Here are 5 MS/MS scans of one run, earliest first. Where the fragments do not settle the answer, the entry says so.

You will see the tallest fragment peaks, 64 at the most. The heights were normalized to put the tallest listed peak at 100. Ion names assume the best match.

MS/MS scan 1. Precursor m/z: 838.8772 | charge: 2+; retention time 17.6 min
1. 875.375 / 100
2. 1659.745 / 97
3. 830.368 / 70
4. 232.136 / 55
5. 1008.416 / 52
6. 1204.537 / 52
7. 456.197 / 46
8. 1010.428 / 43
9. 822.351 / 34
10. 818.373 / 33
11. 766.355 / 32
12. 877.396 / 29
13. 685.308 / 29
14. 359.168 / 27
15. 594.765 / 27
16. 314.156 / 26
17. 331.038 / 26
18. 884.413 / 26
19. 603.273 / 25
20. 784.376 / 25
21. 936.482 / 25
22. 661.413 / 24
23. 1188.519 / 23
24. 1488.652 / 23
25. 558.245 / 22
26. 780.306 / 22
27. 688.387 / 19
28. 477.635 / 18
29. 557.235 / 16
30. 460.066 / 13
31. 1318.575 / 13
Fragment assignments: 818.37 -> y7, 1188.52 -> y10, 594.77 -> y10^2, 830.37 -> parent-NH3^2
Proposed sequence: C[Carbamidomethyl]TINSPWDDAIC[Carbamidomethyl]PK
How sure: 35%

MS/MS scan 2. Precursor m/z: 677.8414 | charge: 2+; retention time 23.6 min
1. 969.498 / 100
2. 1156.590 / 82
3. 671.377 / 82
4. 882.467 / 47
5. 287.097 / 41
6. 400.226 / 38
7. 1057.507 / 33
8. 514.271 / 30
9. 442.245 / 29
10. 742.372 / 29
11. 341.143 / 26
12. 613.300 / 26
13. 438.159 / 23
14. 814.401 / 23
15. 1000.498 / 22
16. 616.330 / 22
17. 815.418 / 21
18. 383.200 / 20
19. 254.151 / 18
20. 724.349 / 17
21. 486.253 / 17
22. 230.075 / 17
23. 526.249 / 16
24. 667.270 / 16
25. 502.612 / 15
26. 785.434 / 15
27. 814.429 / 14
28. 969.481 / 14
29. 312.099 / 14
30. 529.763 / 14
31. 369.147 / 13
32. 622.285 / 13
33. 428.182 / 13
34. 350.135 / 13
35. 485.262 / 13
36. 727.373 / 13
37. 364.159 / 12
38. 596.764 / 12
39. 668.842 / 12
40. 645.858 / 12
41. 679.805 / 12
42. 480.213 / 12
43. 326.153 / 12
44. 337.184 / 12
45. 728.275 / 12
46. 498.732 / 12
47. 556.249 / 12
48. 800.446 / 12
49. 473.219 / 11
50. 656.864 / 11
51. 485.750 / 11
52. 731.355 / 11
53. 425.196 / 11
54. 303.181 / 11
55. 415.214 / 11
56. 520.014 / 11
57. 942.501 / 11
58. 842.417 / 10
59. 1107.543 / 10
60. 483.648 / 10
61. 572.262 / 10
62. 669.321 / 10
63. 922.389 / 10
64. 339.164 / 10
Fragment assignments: no ion series assigned
Proposed sequence: unidentified

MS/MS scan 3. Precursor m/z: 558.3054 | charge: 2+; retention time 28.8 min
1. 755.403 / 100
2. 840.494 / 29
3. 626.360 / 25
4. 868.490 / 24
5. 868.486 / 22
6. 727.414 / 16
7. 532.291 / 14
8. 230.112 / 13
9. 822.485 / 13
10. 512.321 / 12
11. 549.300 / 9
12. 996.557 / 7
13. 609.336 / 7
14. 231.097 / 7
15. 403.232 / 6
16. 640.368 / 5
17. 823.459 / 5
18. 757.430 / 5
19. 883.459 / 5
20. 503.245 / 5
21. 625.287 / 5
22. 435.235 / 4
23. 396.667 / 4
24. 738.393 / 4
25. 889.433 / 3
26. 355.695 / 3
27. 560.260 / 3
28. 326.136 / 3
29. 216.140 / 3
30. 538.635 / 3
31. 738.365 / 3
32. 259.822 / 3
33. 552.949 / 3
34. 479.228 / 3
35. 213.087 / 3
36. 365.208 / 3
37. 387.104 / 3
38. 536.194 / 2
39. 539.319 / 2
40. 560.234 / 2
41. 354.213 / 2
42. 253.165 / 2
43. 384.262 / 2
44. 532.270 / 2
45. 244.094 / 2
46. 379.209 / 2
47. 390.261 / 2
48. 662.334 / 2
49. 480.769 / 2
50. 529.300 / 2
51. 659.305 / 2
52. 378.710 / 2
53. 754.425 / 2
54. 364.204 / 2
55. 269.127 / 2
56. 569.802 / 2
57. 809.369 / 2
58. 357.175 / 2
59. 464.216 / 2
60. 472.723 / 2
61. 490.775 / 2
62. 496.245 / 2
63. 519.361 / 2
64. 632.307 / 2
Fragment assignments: no ion series assigned
Proposed sequence: no peptide assigned

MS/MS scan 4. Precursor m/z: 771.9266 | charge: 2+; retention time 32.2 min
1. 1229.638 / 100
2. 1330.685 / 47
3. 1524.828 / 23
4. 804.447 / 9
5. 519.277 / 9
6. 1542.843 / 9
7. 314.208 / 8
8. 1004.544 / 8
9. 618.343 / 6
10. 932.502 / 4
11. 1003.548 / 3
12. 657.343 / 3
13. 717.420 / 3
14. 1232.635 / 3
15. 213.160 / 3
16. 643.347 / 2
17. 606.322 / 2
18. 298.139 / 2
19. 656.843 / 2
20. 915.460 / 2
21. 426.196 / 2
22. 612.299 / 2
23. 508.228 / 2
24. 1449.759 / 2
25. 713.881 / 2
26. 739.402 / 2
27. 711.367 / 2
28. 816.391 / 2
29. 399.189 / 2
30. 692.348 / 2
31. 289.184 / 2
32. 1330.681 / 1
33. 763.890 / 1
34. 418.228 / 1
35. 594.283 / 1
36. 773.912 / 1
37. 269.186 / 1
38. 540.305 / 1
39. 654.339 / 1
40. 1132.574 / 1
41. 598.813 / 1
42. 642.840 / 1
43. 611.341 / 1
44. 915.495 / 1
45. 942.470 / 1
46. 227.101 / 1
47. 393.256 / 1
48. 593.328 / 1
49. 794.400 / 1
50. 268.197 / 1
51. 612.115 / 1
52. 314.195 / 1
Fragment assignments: no ion series assigned
Proposed sequence: unknown

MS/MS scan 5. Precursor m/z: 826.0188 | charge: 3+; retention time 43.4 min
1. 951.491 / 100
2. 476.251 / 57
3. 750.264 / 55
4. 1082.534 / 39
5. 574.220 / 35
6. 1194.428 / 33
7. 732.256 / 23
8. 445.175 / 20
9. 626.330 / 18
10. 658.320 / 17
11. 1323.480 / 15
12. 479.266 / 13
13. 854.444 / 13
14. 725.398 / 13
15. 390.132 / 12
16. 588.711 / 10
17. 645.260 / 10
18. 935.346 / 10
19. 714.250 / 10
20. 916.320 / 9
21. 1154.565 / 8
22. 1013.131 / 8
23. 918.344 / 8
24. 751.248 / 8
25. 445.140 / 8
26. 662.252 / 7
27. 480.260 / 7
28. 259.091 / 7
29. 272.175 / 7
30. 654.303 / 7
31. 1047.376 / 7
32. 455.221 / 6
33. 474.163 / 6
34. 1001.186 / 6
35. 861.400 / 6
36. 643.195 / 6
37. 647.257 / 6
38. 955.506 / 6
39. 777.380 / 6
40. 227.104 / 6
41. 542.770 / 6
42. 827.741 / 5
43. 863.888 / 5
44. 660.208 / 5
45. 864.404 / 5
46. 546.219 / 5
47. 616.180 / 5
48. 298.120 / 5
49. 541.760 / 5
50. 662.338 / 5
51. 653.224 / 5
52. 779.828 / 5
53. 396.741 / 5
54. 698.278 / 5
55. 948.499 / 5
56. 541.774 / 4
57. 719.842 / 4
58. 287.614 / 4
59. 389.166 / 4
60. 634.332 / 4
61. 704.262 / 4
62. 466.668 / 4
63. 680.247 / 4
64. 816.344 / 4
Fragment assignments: 479.27 -> y4, 626.33 -> y5, 725.40 -> y6, 854.44 -> y7, 951.49 -> y8, 476.25 -> y8^2, 1082.53 -> y9, 541.77 -> y9^2, 863.89 -> y15^2, 259.09 -> b2, 750.26 -> b7, 1194.43 -> b11, 1323.48 -> b12, 445.14 -> b4-H2O, 732.26 -> b7-H2O, 916.32 -> b9-H2O, 1047.38 -> b10-H2O, 227.10 -> int. PE, 390.13 -> int. MEE, 445.18 -> int. PSME, 574.22 -> int. PSMEE, 658.32 -> int. PEVFGQ
Proposed sequence: EEM[Oxidation]GDTAPSMEEAMPEVFGQFK
How sure: 90%

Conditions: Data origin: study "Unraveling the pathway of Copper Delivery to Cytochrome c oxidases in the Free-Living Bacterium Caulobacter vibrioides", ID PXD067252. The sample under study is from Caulobacter vibrioides NA1000. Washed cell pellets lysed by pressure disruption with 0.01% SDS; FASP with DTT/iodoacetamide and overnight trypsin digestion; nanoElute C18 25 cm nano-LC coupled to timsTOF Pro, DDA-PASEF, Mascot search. Recorded for this sample: strain: NA1000; material: whole cells. Digestion enzyme: trypsin. The experiment used timsTOF Pro as its mass spectrometer.